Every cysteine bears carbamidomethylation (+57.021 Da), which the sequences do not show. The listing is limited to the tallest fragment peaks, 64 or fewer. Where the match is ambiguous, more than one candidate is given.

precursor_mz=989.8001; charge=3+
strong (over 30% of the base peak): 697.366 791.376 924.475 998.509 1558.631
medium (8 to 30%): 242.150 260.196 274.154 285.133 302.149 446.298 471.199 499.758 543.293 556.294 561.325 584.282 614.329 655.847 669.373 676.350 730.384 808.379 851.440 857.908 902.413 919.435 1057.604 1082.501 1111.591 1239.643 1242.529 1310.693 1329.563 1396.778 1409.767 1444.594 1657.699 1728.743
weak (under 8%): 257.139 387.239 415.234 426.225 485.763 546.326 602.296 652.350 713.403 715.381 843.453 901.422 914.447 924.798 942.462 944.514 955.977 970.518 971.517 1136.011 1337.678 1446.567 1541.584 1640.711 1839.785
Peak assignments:
| m/z | ion |
|---|---|
| 260.196 | y2 |
| 446.298 | y4 |
| 561.325 | y5 |
| 676.350 | y6 |
| 791.376 | y7 |
| 919.435 | y8 |
| 1082.501 | y9 |
| 1242.529 | y10 |
| 1329.563 | y11 |
| 1444.594 | y12 |
| 1558.631 | y13 |
| 1657.699 | y14 |
| 1728.743 | y15 |
| 1136.011 | y20²⁺ |
| 285.133 | b2 |
| 471.199 | b4 |
| 584.282 | b5 |
| 697.366 | b6 |
| 851.440 | b8 |
| 426.225 | b8²⁺ |
| 998.509 | b9 |
| 499.758 | b9²⁺ |
| 1111.591 | b10 |
| 556.294 | b10²⁺ |
| 1239.643 | b11 |
| 1310.693 | b12 |
| 655.847 | b12²⁺ |
| 1409.767 | b13 |
| 901.422 | y8-H2O |
| 902.413 | y8-NH3 |
| 1839.785 | y16-NH3 |
| 257.139 | a2 |
| 669.373 | a6 |
| 970.518 | a9 |
| 242.150 | internal LQ |
| 302.149 | internal PGF |
| 415.234 | internal LPGF |
| 543.293 | internal PGFLQ |
| 614.329 | internal PGFLQA |
| 971.517 | a9+i |
Best match: HFADLLPGFLQAVNDSCYQN(+0.98)DDSVLK
Certainty: firm, 99%
Not ruled out: n/a
Elemental formula: C131H195N33O44S | Precursor mass error: +1.0 ppm | Cleavages seen: 20 of 25 | Observed mass: 2966.378 Da | Order not shown by the fragments: H1-F2, A3-D4, P7-G8, S23-V24, L25-K26

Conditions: Sampled organism(s): Homo sapiens. Sample details: run type: fraction series; strain: Hep3B; material: cells; health: hepatocellular carcinoma; method: Q Exactive, data-dependent LC-MS/MS; fraction: fraction 15. The peptide ions were fragmented by HCD.